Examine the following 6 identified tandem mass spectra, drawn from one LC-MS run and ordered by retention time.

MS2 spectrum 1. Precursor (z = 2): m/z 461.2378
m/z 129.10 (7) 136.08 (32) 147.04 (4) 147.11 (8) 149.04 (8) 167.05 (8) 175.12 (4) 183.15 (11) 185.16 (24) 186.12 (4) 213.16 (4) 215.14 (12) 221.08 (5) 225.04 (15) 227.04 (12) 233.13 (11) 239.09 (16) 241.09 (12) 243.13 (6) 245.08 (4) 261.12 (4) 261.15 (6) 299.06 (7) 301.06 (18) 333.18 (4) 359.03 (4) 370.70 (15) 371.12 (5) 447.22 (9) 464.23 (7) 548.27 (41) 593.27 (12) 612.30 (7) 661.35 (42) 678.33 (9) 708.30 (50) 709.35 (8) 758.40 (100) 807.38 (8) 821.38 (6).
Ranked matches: {"YPLTNADK": 0.99}
Fragment matches: 129.10 [y(1)-H2O], 136.08 [Y immonium], 147.11 [y(1)], 215.14 [internal LT], 233.13 [a(2)], 261.12 [b(2)], 333.18 [y(3)], 370.70 [y(7)-H2O++], 447.22 [y(4)], 548.27 [y(5)], 612.30 [internal PLTNAD], 661.35 [y(6)], 758.40 [y(7)]

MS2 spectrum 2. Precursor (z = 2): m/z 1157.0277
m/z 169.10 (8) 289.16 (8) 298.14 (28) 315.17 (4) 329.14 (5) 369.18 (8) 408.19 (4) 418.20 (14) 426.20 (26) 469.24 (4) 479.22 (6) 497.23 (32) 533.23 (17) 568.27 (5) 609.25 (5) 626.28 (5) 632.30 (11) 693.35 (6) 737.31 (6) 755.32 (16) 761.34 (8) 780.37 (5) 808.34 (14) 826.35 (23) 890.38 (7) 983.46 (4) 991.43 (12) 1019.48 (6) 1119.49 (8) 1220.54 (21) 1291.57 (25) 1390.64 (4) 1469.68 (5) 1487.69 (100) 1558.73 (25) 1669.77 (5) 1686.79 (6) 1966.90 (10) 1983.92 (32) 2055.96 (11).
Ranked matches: {"EEAPAEQAPVATQTEEVDENR": 0.99}
Fragment matches: 169.10 [internal AP], 289.16 [y(2)], 298.14 [internal EAP], 329.14 [internal AEQ], 369.18 [internal EAPA], 418.20 [y(3)], 426.20 [internal PAEQ], 497.23 [internal PAEQA], 533.23 [y(4)], 609.25 [b(6)-H2O], 632.30 [y(5)], 737.31 [b(7)-H2O], 755.32 [b(7)], 761.34 [y(6)], 808.34 [b(8)-H2O], 826.35 [b(8)], 890.38 [y(7)], 983.46 [y(18)-H2O++], 991.43 [y(8)], 1019.48 [y(19)-NH3++], 1119.49 [y(9)], 1220.54 [y(10)], 1291.57 [y(11)], 1390.64 [y(12)], 1469.68 [y(13)-H2O], 1487.69 [y(13)], 1558.73 [y(14)], 1669.77 [y(15)-NH3], 1686.79 [y(15)], 1966.90 [y(18)-NH3], 1983.92 [y(18)]

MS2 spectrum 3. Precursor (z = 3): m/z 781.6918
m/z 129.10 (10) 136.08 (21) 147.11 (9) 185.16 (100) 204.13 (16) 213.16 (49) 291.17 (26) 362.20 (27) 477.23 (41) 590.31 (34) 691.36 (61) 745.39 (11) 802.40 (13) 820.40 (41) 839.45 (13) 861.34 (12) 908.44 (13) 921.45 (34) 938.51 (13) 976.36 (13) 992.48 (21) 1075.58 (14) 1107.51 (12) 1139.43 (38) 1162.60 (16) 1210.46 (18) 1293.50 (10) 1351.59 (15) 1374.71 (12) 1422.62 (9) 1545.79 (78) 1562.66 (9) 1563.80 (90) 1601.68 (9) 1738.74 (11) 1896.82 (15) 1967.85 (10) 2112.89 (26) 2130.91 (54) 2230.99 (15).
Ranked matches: {"IVYAGTHTDDYDATETIDASGK": 0.99}
Fragment matches: 129.10 [y(1)-H2O], 136.08 [Y immonium], 147.11 [y(1)], 185.16 [a(2)], 204.13 [y(2)], 213.16 [b(2)], 291.17 [y(3)], 362.20 [y(4)], 477.23 [y(5)], 590.31 [y(6)], 691.36 [y(7)], 802.40 [y(8)-H2O], 820.40 [y(8)], 921.45 [y(9)], 992.48 [y(10)], 1107.51 [y(11)], 1351.59 [b(12)], 1422.62 [b(13)], 1601.68 [y(15)], 1738.74 [y(16)], 1896.82 [y(18)], 1967.85 [y(19)], 2112.89 [y(20)-H2O], 2130.91 [y(20)]

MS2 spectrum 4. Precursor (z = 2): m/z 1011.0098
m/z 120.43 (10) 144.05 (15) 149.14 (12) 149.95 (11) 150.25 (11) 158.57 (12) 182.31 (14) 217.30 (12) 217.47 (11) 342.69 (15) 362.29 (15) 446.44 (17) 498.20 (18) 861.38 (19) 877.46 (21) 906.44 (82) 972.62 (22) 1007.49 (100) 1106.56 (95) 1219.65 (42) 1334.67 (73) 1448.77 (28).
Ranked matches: {"MNTLNLDIVTPNGSVYNR": 0.90}
Fragment matches: 906.44 [y(8)], 1007.49 [y(9)], 1106.56 [y(10)], 1219.65 [y(11)], 1334.67 [y(12)]

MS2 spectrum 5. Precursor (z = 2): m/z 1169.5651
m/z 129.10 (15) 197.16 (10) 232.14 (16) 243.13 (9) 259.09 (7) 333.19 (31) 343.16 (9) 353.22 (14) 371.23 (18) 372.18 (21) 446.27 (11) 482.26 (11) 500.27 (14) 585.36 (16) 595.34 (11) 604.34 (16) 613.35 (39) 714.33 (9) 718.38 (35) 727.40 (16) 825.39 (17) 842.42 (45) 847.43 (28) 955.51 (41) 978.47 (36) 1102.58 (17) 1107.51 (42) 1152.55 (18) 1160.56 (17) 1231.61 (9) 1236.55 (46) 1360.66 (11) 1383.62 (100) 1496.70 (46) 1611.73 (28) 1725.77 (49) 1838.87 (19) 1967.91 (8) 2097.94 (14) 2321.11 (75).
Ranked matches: {"KLEEINDIFEEMENGTITGR": 0.99}
Fragment matches: 232.14 [y(2)], 243.13 [internal LE], 259.09 [internal EE], 333.19 [y(3)], 343.16 [internal IND], 353.22 [b(3)-H2O], 371.23 [b(3)], 372.18 [internal LEE], 446.27 [y(4)], 482.26 [b(4)-H2O], 500.27 [b(4)], 585.36 [a(5)], 595.34 [b(5)-H2O], 604.34 [y(6)], 613.35 [b(5)], 718.38 [y(7)], 727.40 [b(6)], 825.39 [b(7)-NH3], 842.42 [b(7)], 847.43 [y(8)], 955.51 [b(8)], 978.47 [y(9)], 1102.58 [b(9)], 1107.51 [y(10)], 1160.56 [p-H2O++], 1231.61 [b(10)], 1236.55 [y(11)], 1360.66 [b(11)], 1383.62 [y(12)], 1496.70 [y(13)], 1611.73 [y(14)], 1725.77 [y(15)], 1838.87 [y(16)], 1967.91 [y(17)]

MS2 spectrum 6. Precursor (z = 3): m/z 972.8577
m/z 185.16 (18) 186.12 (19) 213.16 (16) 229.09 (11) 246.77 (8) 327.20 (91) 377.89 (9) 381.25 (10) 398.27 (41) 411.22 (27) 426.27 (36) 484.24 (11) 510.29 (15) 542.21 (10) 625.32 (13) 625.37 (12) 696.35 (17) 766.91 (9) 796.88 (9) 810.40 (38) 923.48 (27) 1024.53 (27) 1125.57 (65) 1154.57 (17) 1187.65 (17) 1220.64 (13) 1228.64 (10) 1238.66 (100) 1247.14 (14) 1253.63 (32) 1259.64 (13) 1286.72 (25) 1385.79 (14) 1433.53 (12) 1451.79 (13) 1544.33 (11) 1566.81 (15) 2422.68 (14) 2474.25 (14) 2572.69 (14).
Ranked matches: {"LVNVPALSDVETINNVLTTLNADVTYK": 0.99}
Fragment matches: 185.16 [a(2)], 213.16 [b(2)], 229.09 [internal NN], 327.20 [b(3)], 381.25 [internal VPAL], 398.27 [a(4)], 411.22 [y(3)], 426.27 [b(4)], 484.24 [internal PALSD], 510.29 [y(4)], 625.32 [y(5)], 696.35 [y(6)], 810.40 [y(7)], 923.48 [y(8)], 1024.53 [y(9)], 1125.57 [y(10)], 1220.64 [b(12)-H2O], 1238.66 [b(12)], 1451.79 [y(13)], 2474.25 [y(23)-NH3]

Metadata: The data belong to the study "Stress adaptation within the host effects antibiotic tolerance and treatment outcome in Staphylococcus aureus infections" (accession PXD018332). Biological source: Staphylococcus aureus. Insoluble protein fraction digested with trypsin by microwave-assisted digestion (60°C, 30 min), dried, dissolved in 0.1% formic acid; nanoAcquity UPLC coupled to Q Exactive, HCD fragmentation. For digestion, trypsin was used. Data were collected on Q Exactive.